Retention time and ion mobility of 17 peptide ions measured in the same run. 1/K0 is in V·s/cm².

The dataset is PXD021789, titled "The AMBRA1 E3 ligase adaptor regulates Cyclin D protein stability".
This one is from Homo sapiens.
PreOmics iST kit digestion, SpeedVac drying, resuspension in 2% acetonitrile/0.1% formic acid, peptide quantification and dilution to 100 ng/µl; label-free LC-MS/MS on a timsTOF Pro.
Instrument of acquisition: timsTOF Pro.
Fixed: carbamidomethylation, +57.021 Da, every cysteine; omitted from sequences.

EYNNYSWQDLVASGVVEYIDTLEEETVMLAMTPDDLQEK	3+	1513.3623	47.1	1.245
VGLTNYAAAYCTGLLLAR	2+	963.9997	29.2	1.164
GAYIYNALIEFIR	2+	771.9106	36.5	1.050
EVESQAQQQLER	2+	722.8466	8.8	0.966
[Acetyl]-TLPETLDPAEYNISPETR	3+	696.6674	27.0	0.878
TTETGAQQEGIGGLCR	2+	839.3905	12.1	1.045
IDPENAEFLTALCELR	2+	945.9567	32.2	1.134
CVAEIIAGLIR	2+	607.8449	31.2	0.902
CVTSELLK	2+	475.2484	13.8	0.864
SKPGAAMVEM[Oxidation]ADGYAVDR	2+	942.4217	15.1	1.132
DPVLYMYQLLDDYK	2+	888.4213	36.1	1.138
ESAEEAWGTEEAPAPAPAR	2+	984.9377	16.0	1.126
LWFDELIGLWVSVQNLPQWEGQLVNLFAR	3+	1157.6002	47.1	1.153
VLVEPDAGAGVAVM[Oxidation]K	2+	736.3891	16.3	1.008
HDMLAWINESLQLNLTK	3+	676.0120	33.5	0.860
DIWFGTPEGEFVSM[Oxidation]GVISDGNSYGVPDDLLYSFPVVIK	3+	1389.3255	43.1	1.209
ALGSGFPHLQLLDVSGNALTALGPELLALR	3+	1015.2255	38.2	1.252